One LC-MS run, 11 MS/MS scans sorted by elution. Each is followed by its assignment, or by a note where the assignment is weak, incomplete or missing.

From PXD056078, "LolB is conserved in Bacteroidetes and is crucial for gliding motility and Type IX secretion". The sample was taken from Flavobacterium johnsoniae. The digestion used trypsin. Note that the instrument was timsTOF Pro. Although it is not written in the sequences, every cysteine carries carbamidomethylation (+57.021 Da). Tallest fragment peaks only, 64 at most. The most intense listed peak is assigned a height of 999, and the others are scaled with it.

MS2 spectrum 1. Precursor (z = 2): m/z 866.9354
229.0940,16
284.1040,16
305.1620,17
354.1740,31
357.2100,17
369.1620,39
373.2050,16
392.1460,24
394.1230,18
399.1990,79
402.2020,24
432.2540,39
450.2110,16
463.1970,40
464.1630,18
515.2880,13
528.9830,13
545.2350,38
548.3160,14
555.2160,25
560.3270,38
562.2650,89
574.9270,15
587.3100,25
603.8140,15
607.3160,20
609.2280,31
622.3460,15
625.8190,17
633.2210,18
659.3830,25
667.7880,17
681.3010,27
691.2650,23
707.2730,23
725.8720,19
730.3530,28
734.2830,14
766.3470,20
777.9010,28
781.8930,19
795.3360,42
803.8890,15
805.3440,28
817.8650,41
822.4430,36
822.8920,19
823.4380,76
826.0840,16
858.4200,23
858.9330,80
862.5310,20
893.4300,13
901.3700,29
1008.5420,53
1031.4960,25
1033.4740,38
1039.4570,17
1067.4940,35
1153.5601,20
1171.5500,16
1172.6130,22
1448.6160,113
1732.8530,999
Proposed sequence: VANNYYSVYVQKER
Conf.: near certain, 99%
Formula: C78H117N21O24
Precursor error: -1.0 ppm
Residues whose order the peaks leave open: V1-A2, S7-V8, V10-Q11, K12-R14
Peaks accounted for: 399.20 = b4 | 432.25 = y3 | 545.24 = b5-NH3 | 562.27 = b5 | 659.38 = y5 | 781.89 = y12²⁺ | 795.34 = b7-NH3 | 822.44 = y6 | 858.42 = p-NH3²⁺ | 893.43 = b8-H2O | 1008.54 = y8 | 1732.85 = p

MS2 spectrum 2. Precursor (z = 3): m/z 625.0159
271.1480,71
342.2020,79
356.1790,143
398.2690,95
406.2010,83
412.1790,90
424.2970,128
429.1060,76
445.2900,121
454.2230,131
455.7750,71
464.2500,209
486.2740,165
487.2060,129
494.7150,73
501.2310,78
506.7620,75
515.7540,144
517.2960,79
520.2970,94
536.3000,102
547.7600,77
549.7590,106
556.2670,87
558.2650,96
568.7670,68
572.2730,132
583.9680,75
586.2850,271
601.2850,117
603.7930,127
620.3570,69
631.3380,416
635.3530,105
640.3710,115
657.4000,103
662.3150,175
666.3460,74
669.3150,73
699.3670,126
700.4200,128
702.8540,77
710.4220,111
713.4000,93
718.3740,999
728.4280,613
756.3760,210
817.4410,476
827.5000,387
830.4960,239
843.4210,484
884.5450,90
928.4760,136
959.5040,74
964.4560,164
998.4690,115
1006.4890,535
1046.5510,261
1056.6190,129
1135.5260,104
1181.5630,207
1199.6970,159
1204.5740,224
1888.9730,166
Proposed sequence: KTLVTNAVTQVSGENLAK
Conf.: very likely, 90%
Formula: C80H141N23O28
Precursor error: -3.1 ppm
Protein's organism: Flavobacterium johnsoniae
Residues whose order the peaks leave open: K1-N6, T9-Q10, G13-K18
Peaks accounted for: 424.30 = b4-H2O | 455.78 = b9-H2O²⁺ | 464.25 = y9-H2O²⁺ | 520.30 = b10-NH3²⁺ | 631.34 = y6 | 640.37 = b6-NH3 | 657.40 = b6 | 710.42 = b7-H2O | 718.37 = y7 | 728.43 = b7 | 817.44 = y8 | 827.50 = b8 | 928.48 = y9-NH3 | 1046.55 = y10 | 1056.62 = b10

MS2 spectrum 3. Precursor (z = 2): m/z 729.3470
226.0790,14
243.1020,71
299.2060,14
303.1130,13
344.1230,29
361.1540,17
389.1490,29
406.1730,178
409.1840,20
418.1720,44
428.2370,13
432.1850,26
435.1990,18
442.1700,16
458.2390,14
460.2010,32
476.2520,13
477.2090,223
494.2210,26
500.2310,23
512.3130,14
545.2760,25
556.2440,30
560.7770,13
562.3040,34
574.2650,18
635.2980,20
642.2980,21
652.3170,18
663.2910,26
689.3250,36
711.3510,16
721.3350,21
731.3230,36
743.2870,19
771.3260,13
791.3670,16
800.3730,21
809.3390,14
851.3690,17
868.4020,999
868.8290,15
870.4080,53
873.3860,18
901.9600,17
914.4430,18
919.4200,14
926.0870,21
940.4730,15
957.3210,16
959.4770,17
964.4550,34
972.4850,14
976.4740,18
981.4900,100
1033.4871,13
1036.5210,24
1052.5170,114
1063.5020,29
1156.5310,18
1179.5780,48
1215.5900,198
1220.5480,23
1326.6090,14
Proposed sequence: NQYAIPNYMTSR
Conf.: very likely, 90%
Formula: C63H96N18O20S
Precursor error: +1.7 ppm
Residues whose order the peaks leave open: N1-Q2, P6-Y8, M9-R12
Peaks accounted for: 226.08 = b2-NH3 | 389.15 = b3-NH3 | 406.17 = b3 | 476.25 = int QYAI | 477.21 = b4 | 851.37 = y7-NH3 | 868.40 = y7 | 964.46 = b8 | 981.49 = y8 | 1052.52 = y9 | 1215.59 = y10 | 1326.61 = y11-NH3

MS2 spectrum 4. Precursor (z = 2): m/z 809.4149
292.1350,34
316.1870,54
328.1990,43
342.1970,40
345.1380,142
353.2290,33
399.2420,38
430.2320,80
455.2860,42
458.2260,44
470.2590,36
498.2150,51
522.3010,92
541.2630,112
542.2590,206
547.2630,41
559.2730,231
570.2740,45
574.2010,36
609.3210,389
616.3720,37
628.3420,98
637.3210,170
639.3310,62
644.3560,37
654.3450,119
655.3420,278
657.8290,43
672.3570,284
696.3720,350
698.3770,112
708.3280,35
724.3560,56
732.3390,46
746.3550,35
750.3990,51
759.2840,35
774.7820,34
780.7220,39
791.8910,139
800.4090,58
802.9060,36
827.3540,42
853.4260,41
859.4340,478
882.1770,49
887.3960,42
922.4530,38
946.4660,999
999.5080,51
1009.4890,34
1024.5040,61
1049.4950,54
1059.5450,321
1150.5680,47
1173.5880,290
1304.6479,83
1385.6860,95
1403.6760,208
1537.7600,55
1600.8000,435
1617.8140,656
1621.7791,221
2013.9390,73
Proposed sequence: TLTENLSYSSSIFR
Conf.: near certain, 99%
Formula: C71H112N18O25
Precursor error: +6.6 ppm
Protein's organism: Flavobacterium johnsoniae
Residues whose order the peaks leave open: T1-L2, S11-R14
Peaks accounted for: 316.19 = b3 | 345.14 = int TEN | 458.23 = int LTEN | 522.30 = y4 | 541.26 = b5-H2O | 559.27 = b5 | 654.35 = b6-H2O | 655.34 = b6-NH3 | 672.36 = b6 | 696.37 = y6 | 800.41 = p-H2O²⁺ | 859.43 = y7 | 922.45 = b8 | 946.47 = y8 | 1009.49 = b9 | 1059.55 = y9 | 1173.59 = y10 | 1385.69 = y12-H2O | 1403.68 = y12 | 1617.81 = p

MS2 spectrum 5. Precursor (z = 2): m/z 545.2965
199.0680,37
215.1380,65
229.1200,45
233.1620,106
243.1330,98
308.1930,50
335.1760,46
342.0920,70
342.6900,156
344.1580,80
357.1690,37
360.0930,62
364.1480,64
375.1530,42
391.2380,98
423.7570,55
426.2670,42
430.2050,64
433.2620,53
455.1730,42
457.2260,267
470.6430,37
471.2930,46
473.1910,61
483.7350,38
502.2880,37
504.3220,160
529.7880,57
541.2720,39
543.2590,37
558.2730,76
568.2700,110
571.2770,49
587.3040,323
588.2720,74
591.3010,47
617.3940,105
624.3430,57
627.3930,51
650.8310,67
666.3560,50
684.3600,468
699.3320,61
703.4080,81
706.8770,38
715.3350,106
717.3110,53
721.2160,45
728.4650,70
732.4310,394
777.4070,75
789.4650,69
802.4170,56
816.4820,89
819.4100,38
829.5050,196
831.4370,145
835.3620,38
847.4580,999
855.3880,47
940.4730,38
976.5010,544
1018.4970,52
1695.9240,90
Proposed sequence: IEDDILMLK
Conf.: near certain, 99%
Formula: C48H84N10O16S
Precursor error: -0.3 ppm
Protein's organism: Flavobacterium johnsoniae
Residues whose order the peaks leave open: M7-K9
Peaks accounted for: 215.14 = a2 | 243.13 = b2 | 391.24 = y3 | 455.17 = b4-H2O | 457.23 = int DDIL | 473.19 = b4 | 504.32 = y4 | 568.27 = b5-H2O | 617.39 = y5 | 732.43 = y6 | 847.46 = y7 | 976.50 = y8

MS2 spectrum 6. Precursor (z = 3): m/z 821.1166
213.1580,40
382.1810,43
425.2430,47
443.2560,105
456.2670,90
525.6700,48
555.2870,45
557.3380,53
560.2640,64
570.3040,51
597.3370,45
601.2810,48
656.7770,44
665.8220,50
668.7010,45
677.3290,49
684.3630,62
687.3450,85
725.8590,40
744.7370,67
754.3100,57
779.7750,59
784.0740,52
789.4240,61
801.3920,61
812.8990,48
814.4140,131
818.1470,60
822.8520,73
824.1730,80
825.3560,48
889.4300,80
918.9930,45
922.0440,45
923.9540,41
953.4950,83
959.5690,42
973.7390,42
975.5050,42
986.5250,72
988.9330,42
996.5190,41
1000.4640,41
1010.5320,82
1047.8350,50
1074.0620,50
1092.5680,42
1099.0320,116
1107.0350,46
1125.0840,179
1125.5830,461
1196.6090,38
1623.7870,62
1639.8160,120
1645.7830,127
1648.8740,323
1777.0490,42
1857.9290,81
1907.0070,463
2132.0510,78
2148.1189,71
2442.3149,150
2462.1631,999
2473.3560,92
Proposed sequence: IVTEIQEPVTTAIASNSVDAFKK
Conf.: toss-up, 60%
Peaks accounted for: 213.16 = b2 | 425.24 = b4-H2O | 443.26 = b4 | 953.50 = y18²⁺ | 1125.08 = y21²⁺ | 1125.58 = y21²⁺ M+1 | 1648.87 = y16 | 2148.12 = y20

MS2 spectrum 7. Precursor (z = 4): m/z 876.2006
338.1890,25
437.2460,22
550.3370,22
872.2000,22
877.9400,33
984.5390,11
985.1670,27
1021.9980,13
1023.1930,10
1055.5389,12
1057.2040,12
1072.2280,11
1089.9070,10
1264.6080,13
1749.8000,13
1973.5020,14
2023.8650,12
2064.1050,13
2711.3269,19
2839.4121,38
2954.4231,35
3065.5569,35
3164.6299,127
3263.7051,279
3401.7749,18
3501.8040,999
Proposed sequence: THVVIIQAVLDRDVYQDVATIDVERDNYNK
Conf.: toss-up, 60%
Peaks accounted for: 338.19 = b3 | 437.25 = b4 | 550.34 = b5 | 1055.54 = y27³⁺ | 2711.33 = y23 | 2839.41 = y24 | 3065.56 = y26 | 3164.63 = y27 | 3263.71 = y28 | 3501.80 = p

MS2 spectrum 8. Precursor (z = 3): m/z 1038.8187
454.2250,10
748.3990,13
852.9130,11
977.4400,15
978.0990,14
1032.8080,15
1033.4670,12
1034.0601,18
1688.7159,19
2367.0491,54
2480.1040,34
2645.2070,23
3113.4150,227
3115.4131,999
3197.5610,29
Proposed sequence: LATGEYIGCFGLTEPDHGSDPGSMITNFK
Conf.: toss-up, 60%
Peaks accounted for: 454.23 = b5-H2O | 748.40 = b7 | 977.44 = y27³⁺ | 1032.81 = p-H2O³⁺ | 2367.05 = y22 | 2480.10 = y23

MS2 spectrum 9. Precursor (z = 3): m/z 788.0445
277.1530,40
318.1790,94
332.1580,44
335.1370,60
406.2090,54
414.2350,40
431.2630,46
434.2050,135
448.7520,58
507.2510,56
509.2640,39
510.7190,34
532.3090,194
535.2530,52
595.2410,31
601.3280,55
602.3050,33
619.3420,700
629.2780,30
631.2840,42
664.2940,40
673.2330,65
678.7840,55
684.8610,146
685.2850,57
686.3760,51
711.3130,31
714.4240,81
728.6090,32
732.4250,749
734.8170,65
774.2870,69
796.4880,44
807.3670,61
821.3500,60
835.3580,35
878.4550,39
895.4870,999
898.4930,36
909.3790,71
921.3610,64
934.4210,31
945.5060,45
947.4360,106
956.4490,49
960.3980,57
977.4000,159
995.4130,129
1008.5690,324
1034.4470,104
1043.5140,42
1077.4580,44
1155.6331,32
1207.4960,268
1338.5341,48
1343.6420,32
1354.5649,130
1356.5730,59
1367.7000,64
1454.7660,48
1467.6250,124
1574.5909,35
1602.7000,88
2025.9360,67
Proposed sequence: GGYGVTGNDSSPDFLYLSTIGNK
Conf.: near certain, 99%
Formula: C104H156N26O37
Precursor error: -0.3 ppm
Protein's organism: Flavobacterium johnsoniae
Residues whose order the peaks leave open: G1-G4, G7-D9, P12-D13, G21-K23
Peaks accounted for: 277.15 = int LY | 318.18 = y3 | 335.14 = b4 | 406.21 = a5 | 414.24 = y4-NH3 | 431.26 = y4 | 434.21 = b5 | 532.31 = y5 | 535.25 = b6 | 601.33 = y6-H2O | 602.31 = y6-NH3 | 619.34 = y6 | 714.42 = y7-H2O | 732.43 = y7 | 821.35 = b9 | 878.46 = y8-NH3 | 895.49 = y8 | 956.45 = y18-NH3²⁺ | 977.40 = b11-H2O | 995.41 = b11 | 1008.57 = y9 | 1155.63 = y10 | 1207.50 = b13 | 1354.56 = b14 | 1367.70 = y12 | 1454.77 = y13 | 1467.63 = b15

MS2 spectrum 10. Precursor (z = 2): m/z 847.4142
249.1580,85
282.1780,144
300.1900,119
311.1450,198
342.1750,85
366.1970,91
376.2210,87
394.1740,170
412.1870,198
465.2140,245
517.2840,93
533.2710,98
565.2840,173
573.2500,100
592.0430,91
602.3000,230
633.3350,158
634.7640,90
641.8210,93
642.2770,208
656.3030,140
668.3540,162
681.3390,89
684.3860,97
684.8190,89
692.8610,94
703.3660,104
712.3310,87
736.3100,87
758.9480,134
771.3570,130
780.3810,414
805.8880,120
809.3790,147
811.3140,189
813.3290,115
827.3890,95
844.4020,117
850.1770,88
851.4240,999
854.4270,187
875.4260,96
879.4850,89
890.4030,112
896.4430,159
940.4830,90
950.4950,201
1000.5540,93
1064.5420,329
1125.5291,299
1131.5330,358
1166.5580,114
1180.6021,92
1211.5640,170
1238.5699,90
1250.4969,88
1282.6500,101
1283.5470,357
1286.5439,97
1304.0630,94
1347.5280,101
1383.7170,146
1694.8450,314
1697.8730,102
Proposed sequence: FYTAFNVAFDNVTGK
Conf.: very likely, 90%
Formula: C80H112N18O23
Precursor error: -0.5 ppm
Protein's organism: Flavobacterium johnsoniae
Residues whose order the peaks leave open: F1-Y2, A4-F5, F9-K15
Peaks accounted for: 311.15 = b2 | 394.17 = b3-H2O | 412.19 = b3 | 465.21 = b4-H2O | 641.82 = y12²⁺ | 780.38 = y7 | 851.42 = y8 | 896.44 = b8-H2O | 950.50 = y9 | 1064.54 = y10 | 1282.65 = y12 | 1383.72 = y13

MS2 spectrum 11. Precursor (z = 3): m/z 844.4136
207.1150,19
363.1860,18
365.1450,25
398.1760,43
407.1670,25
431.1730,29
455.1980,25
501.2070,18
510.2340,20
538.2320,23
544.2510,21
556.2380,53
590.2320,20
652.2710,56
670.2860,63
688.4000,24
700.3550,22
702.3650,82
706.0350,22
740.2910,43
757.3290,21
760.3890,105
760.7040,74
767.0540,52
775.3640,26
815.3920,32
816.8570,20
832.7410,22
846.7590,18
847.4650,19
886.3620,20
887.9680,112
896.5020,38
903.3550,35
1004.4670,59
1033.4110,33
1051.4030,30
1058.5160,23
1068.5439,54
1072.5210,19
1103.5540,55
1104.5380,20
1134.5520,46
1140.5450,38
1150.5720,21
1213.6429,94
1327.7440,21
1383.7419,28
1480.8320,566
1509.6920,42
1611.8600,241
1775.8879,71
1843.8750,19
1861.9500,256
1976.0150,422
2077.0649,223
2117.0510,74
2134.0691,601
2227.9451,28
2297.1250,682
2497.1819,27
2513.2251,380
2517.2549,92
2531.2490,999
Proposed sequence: SFYGTNSYMPGLFGLHAAETVIR
Conf.: very likely, 90%
Formula: C116H171N29O33S
Precursor error: -4.9 ppm
Residues whose order the peaks leave open: S1-F2, P10-L15, H16-A17, A18-R23
Peaks accounted for: 207.12 = a2 | 365.15 = int NSY | 398.18 = b3 | 455.20 = b4 | 538.23 = b5-H2O | 556.24 = b5 | 652.27 = b6-H2O | 670.29 = b6 | 688.40 = y6 | 740.29 = b7-NH3 | 757.33 = b7 | 887.97 = y16²⁺ | 896.50 = y8 | 903.36 = b8-NH3 | 1033.41 = b9-H2O | 1051.40 = b9 | 1058.52 = y20-H2O²⁺ | 1140.55 = y21-NH3²⁺ | 1480.83 = y14 | 1611.86 = y15 | 1843.88 = b17 | 1861.95 = y17 | 1976.02 = y18 | 2077.06 = y19 | 2117.05 = y20-NH3 | 2134.07 = y20 | 2297.13 = y21 | 2531.25 = p